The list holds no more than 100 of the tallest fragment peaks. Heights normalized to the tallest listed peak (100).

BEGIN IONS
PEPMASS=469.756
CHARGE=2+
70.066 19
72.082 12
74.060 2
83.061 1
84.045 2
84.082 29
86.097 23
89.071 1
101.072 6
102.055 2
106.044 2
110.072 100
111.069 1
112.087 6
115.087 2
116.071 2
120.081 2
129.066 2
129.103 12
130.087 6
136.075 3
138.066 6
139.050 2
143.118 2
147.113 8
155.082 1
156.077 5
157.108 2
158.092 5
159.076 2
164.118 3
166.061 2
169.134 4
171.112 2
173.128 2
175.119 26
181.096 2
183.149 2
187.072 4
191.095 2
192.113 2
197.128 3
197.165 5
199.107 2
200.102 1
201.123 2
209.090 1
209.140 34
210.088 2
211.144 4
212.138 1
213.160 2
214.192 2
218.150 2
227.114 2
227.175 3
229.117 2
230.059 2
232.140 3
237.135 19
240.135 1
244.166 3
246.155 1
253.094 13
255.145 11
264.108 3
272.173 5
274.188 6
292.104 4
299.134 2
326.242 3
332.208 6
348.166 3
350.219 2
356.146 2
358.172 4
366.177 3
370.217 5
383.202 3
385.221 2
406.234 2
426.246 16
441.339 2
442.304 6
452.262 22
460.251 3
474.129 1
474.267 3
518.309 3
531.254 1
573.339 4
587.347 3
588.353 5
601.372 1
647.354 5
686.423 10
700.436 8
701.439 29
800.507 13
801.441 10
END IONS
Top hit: HDIIGEVR - 0.99
Modifications: none; Explained intensity: 37%; Observed mass: 937.497 Da
Labelled peaks:
175.119 → y1
274.188 → y2
460.251 → y4
573.339 → y5
686.423 → y6
801.441 → y7
253.094 → b2
366.177 → b3
240.135 → b4(2+)
157.108 → y1-H2O
158.092 → y1-NH3
385.221 → y3-H2O
348.166 → b3-H2O
72.082 → imm(V)
84.045 → imm(E-H2O)
86.097 → imm(L/I)
102.055 → imm(E)
110.072 → imm(H)
112.087 → imm(R-NH3)

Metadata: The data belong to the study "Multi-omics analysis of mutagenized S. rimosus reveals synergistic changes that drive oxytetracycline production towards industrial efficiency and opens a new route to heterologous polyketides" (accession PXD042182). The material is from Streptomyces rimosus subsp. rimosus. The protease here was trypsin. Which instrument? Q Exactive HF. Fragments with a clear isotope pattern were recalculated as singly charged ions.